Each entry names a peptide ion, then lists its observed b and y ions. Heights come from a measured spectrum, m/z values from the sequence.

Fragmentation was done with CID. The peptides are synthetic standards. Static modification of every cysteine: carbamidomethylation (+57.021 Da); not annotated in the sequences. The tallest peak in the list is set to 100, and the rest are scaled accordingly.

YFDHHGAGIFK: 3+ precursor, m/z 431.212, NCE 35
m/z=147.113; I=4; id=y1
m/z=204.136; I=1; id=y3^2
m/z=232.647; I=1; id=y4^2
m/z=268.166; I=1; id=y5^2
m/z=294.181; I=3; id=y2
m/z=296.676; I=1; id=y6^2
m/z=311.139; I=14; id=b2
m/z=350.646; I=10; id=b5^2
m/z=365.206; I=20; id=y7^2
m/z=379.156; I=3; id=b6^2
m/z=407.265; I=1; id=y3
m/z=414.675; I=6; id=b7^2
m/z=433.735; I=7; id=y8^2
m/z=443.186; I=1; id=b8^2
m/z=464.287; I=8; id=y4
m/z=491.249; I=100; id=y9^2
m/z=499.728; I=13; id=b9^2
m/z=535.324; I=4; id=y5
m/z=563.225; I=3; id=b4
m/z=564.783; I=82; id=y10^2
m/z=573.262; I=17; id=b10^2
m/z=592.345; I=17; id=y6
m/z=700.284; I=1; id=b5
m/z=729.404; I=10; id=y7
m/z=757.305; I=1; id=b6
m/z=828.342; I=1; id=b7
m/z=866.463; I=1; id=y8
m/z=885.364; I=1; id=b8
m/z=981.490; I=1; id=y9
m/z=998.448; I=2; id=b9

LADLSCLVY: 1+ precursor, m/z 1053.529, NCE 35
m/z=300.155; I=1; id=b3
m/z=394.234; I=1; id=y3
m/z=413.239; I=1; id=b4
m/z=500.271; I=2; id=b5
m/z=554.264; I=3; id=y4
m/z=641.296; I=2; id=y5
m/z=660.302; I=9; id=b6
m/z=754.380; I=1; id=y6
m/z=773.386; I=31; id=b7
m/z=872.455; I=100; id=b8
m/z=940.444; I=1; id=y8

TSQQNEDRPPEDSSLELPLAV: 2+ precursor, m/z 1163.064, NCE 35
m/z=399.260; I=34; id=y4
m/z=445.204; I=1; id=b4
m/z=512.344; I=12; id=y5
m/z=559.247; I=1; id=b5
m/z=577.265; I=1; id=b10^2
m/z=641.387; I=3; id=y6
m/z=688.290; I=1; id=b6
m/z=699.300; I=1; id=b12^2
m/z=742.816; I=1; id=b13^2
m/z=754.471; I=1; id=y7
m/z=761.909; I=1; id=y14^2
m/z=786.332; I=1; id=b14^2
m/z=803.317; I=4; id=b7
m/z=841.503; I=1; id=y8
m/z=842.874; I=2; id=b15^2
m/z=883.944; I=1; id=y16^2
m/z=907.395; I=13; id=b16^2
m/z=928.535; I=3; id=y9
m/z=959.418; I=21; id=b8
m/z=1004.995; I=4; id=y18^2
m/z=1012.464; I=13; id=b18^2
m/z=1043.562; I=2; id=y10
m/z=1056.470; I=2; id=b9
m/z=1112.540; I=1; id=y20^2
m/z=1269.657; I=1; id=y12
m/z=1282.566; I=4; id=b11
m/z=1366.710; I=20; id=y13
m/z=1397.593; I=9; id=b12
m/z=1484.625; I=3; id=b13
m/z=1522.811; I=5; id=y14
m/z=1571.657; I=3; id=b14
m/z=1637.838; I=3; id=y15
m/z=1684.741; I=13; id=b15
m/z=1766.881; I=2; id=y16
m/z=1813.783; I=23; id=b16
m/z=1880.924; I=2; id=y17
m/z=1926.868; I=100; id=b17

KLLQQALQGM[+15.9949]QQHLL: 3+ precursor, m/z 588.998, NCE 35
m/z=178.139; I=1; id=b3^2
m/z=242.168; I=5; id=b4^2
m/z=242.186; I=5; id=b2
m/z=245.186; I=4; id=y2
m/z=306.197; I=3; id=b5^2
m/z=319.685; I=5; id=y5^2
m/z=341.716; I=21; id=b6^2
m/z=355.270; I=7; id=b3
m/z=382.245; I=26; id=y3
m/z=393.202; I=6; id=y6^2
m/z=398.258; I=21; id=b7^2
m/z=421.713; I=31; id=y7^2
m/z=462.287; I=23; id=b8^2
m/z=483.329; I=10; id=b4
m/z=485.742; I=53; id=y8^2
m/z=490.798; I=14; id=b9^2
m/z=510.303; I=13; id=y4
m/z=542.284; I=16; id=y9^2
m/z=564.316; I=15; id=b10^2
m/z=577.803; I=16; id=y10^2
m/z=611.388; I=10; id=b5
m/z=628.345; I=13; id=b11^2
m/z=638.362; I=15; id=y5
m/z=641.832; I=14; id=y11^2
m/z=682.425; I=47; id=b6
m/z=692.374; I=59; id=b12^2
m/z=705.862; I=11; id=y12^2
m/z=760.904; I=45; id=b13^2
m/z=785.397; I=11; id=y6
m/z=795.509; I=42; id=b7
m/z=817.446; I=100; id=b14^2
m/z=842.419; I=74; id=y7
m/z=923.567; I=18; id=b8
m/z=970.477; I=26; id=y8
m/z=980.589; I=4; id=b9
m/z=1083.562; I=2; id=y9
m/z=1127.624; I=2; id=b10
m/z=1154.599; I=1; id=y10
m/z=1255.683; I=1; id=b11
m/z=1383.741; I=1; id=b12

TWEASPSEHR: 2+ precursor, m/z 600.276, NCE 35
m/z=175.119; I=1; id=y1
m/z=288.134; I=51; id=b2
m/z=312.178; I=11; id=y2
m/z=313.156; I=2; id=y5^2
m/z=356.672; I=2; id=y6^2
m/z=392.191; I=1; id=y7^2
m/z=417.177; I=20; id=b3
m/z=441.220; I=2; id=y3
m/z=456.712; I=11; id=y8^2
m/z=488.214; I=13; id=b4
m/z=513.220; I=1; id=b9^2
m/z=528.253; I=3; id=y4
m/z=549.752; I=11; id=y9^2
m/z=575.246; I=12; id=b5
m/z=625.305; I=94; id=y5
m/z=672.299; I=1; id=b6
m/z=712.337; I=58; id=y6
m/z=783.374; I=69; id=y7
m/z=888.373; I=3; id=b8
m/z=912.417; I=100; id=y8
m/z=1025.432; I=5; id=b9
m/z=1098.496; I=1; id=y9

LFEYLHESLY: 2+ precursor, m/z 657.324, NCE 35
m/z=182.081; I=1; id=y1
m/z=261.160; I=26; id=b2
m/z=295.165; I=22; id=y2
m/z=381.195; I=1; id=y6^2
m/z=382.197; I=1; id=y3
m/z=390.202; I=12; id=b3
m/z=402.208; I=5; id=b6^2
m/z=466.729; I=3; id=b7^2
m/z=510.245; I=23; id=b8^2
m/z=511.240; I=3; id=y4
m/z=527.248; I=4; id=y8^2
m/z=553.266; I=63; id=b4
m/z=566.787; I=57; id=b9^2
m/z=600.782; I=9; id=y9^2
m/z=648.299; I=54; id=y5
m/z=666.350; I=3; id=b5
m/z=761.383; I=17; id=y6
m/z=803.409; I=9; id=b6
m/z=924.446; I=35; id=y7
m/z=932.451; I=7; id=b7
m/z=1019.483; I=58; id=b8
m/z=1053.489; I=64; id=y8
m/z=1132.567; I=100; id=b9
m/z=1200.557; I=4; id=y9

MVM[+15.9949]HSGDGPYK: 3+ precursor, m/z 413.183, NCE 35
m/z=147.113; I=3; id=y1
m/z=204.118; I=5; id=y3^2
m/z=231.116; I=19; id=b2
m/z=232.629; I=3; id=y4^2
m/z=258.109; I=3; id=b4^2
m/z=290.142; I=1; id=y5^2
m/z=301.625; I=4; id=b5^2
m/z=310.176; I=1; id=y2
m/z=330.136; I=1; id=b6^2
m/z=362.169; I=9; id=y7^2
m/z=378.152; I=4; id=b3
m/z=387.649; I=1; id=b7^2
m/z=407.229; I=5; id=y3
m/z=416.160; I=1; id=b8^2
m/z=430.698; I=6; id=y8^2
m/z=464.250; I=21; id=y4
m/z=464.686; I=21; id=b9^2
m/z=515.211; I=5; id=b4
m/z=546.218; I=4; id=b10^2
m/z=553.750; I=100; id=y10^2
m/z=579.277; I=5; id=y5
m/z=602.242; I=1; id=b5
m/z=636.299; I=6; id=y6
m/z=659.264; I=1; id=b6
m/z=723.331; I=7; id=y7
m/z=774.291; I=1; id=b7
m/z=831.312; I=1; id=b8
m/z=860.390; I=4; id=y8
m/z=928.365; I=1; id=b9
m/z=1007.425; I=1; id=y9

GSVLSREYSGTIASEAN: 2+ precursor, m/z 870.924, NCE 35
m/z=333.140; I=3; id=y3
m/z=357.213; I=3; id=b4
m/z=420.173; I=12; id=y4
m/z=444.245; I=2; id=b5
m/z=490.246; I=2; id=b9^2
m/z=491.210; I=15; id=y5
m/z=518.757; I=1; id=b10^2
m/z=569.280; I=12; id=b11^2
m/z=600.346; I=9; id=b6
m/z=604.294; I=12; id=y6
m/z=649.305; I=3; id=y12^2
m/z=661.341; I=16; id=b13^2
m/z=704.857; I=12; id=b14^2
m/z=705.341; I=12; id=y7
m/z=729.389; I=19; id=b7
m/z=749.363; I=10; id=y14^2
m/z=762.363; I=15; id=y8
m/z=769.378; I=41; id=b15^2
m/z=804.897; I=69; id=b16^2
m/z=842.413; I=12; id=y16^2
m/z=849.395; I=34; id=y9
m/z=892.452; I=65; id=b8
m/z=979.484; I=40; id=b9
m/z=1012.458; I=7; id=y10
m/z=1036.506; I=14; id=b10
m/z=1137.553; I=39; id=b11
m/z=1141.501; I=4; id=y11
m/z=1250.638; I=100; id=b12
m/z=1297.602; I=2; id=y12
m/z=1321.675; I=67; id=b13
m/z=1384.634; I=8; id=y13
m/z=1408.707; I=16; id=b14
m/z=1497.718; I=1; id=y14
m/z=1537.749; I=2; id=b15
m/z=1596.786; I=1; id=y15
m/z=1608.786; I=1; id=b16

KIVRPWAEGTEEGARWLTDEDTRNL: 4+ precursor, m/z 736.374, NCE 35
m/z=242.186; I=1; id=b2
m/z=246.145; I=1; id=y2
m/z=249.182; I=1; id=b4^2
m/z=252.150; I=1; id=y4^2
m/z=297.708; I=1; id=b5^2
m/z=327.527; I=1; id=b8^3
m/z=341.255; I=1; id=b3
m/z=346.535; I=1; id=b9^3
m/z=374.185; I=1; id=y6^2
m/z=380.217; I=1; id=b10^3
m/z=402.246; I=2; id=y3
m/z=423.231; I=1; id=b11^3
m/z=426.266; I=1; id=b7^2
m/z=431.699; I=1; id=y7^2
m/z=466.245; I=1; id=b12^3
m/z=473.572; I=1; id=y11^3
m/z=482.223; I=4; id=y8^2
m/z=485.253; I=1; id=b13^3
m/z=490.787; I=3; id=b8^2
m/z=497.251; I=3; id=y12^3
m/z=497.356; I=3; id=b4
m/z=503.294; I=41; id=y4
m/z=516.258; I=1; id=y13^3
m/z=519.298; I=3; id=b9^2
m/z=559.273; I=1; id=y14^3
m/z=560.965; I=2; id=b15^3
m/z=569.822; I=6; id=b10^2
m/z=594.409; I=1; id=b5
m/z=602.287; I=2; id=y15^3
m/z=618.321; I=9; id=y5
m/z=631.804; I=2; id=y10^2
m/z=634.343; I=13; id=b11^2
m/z=654.977; I=5; id=y17^3
m/z=660.687; I=4; id=b17^3
m/z=694.369; I=8; id=b18^3
m/z=698.865; I=9; id=b12^2
m/z=709.855; I=4; id=y11^2
m/z=721.670; I=3; id=y19^3
m/z=727.375; I=12; id=b13^2
m/z=745.373; I=4; id=y12^2
m/z=747.363; I=13; id=y6
m/z=773.884; I=30; id=y13^2
m/z=780.488; I=3; id=b6
m/z=783.696; I=2; id=y20^3
m/z=814.068; I=18; id=b21^3
m/z=838.405; I=28; id=y14^2
m/z=840.944; I=19; id=b15^2
m/z=847.750; I=2; id=b22^3
m/z=851.525; I=16; id=b7
m/z=862.390; I=8; id=y7
m/z=899.784; I=3; id=b23^3
m/z=901.104; I=68; id=y23^3
m/z=902.927; I=23; id=y15^2
m/z=933.984; I=12; id=b16^2
m/z=937.798; I=4; id=b24^3
m/z=938.798; I=100; id=y24^3
m/z=953.451; I=8; id=y16^2
m/z=963.438; I=11; id=y8
m/z=980.568; I=4; id=b8
m/z=981.961; I=18; id=y17^2
m/z=990.526; I=8; id=b17^2
m/z=1037.589; I=4; id=b9
m/z=1046.483; I=7; id=y18^2
m/z=1076.522; I=1; id=y9
m/z=1082.001; I=3; id=y19^2
m/z=1098.563; I=3; id=b19^2
m/z=1138.637; I=1; id=b10
m/z=1220.598; I=1; id=b21^2
m/z=1223.567; I=3; id=y21^2
m/z=1262.601; I=1; id=y10
m/z=1267.679; I=1; id=b11
m/z=1271.122; I=1; id=b22^2
m/z=1301.618; I=1; id=y22^2
m/z=1396.722; I=1; id=b12
m/z=1407.694; I=1; id=y24^2
m/z=1418.702; I=1; id=y11
m/z=1524.781; I=1; id=b14
m/z=1546.761; I=1; id=y13
m/z=1680.882; I=1; id=b15

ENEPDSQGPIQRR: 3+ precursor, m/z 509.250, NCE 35
m/z=166.114; I=1; id=y2^2
m/z=175.119; I=3; id=y1
m/z=230.143; I=2; id=y3^2
m/z=244.093; I=2; id=b2
m/z=331.220; I=1; id=y2
m/z=335.211; I=5; id=y5^2
m/z=363.722; I=17; id=y6^2
m/z=373.135; I=3; id=b3
m/z=459.279; I=4; id=y3
m/z=470.188; I=2; id=b4
m/z=471.267; I=12; id=y8^2
m/z=528.781; I=9; id=y9^2
m/z=572.363; I=1; id=y4
m/z=577.307; I=100; id=y10^2
m/z=585.215; I=13; id=b5
m/z=641.829; I=11; id=y11^2
m/z=669.415; I=1; id=y5
m/z=672.247; I=1; id=b6
m/z=676.315; I=1; id=b12^2
m/z=726.437; I=1; id=y6
m/z=800.306; I=1; id=b7
m/z=854.495; I=1; id=y7
m/z=857.327; I=1; id=b8
m/z=954.380; I=1; id=b9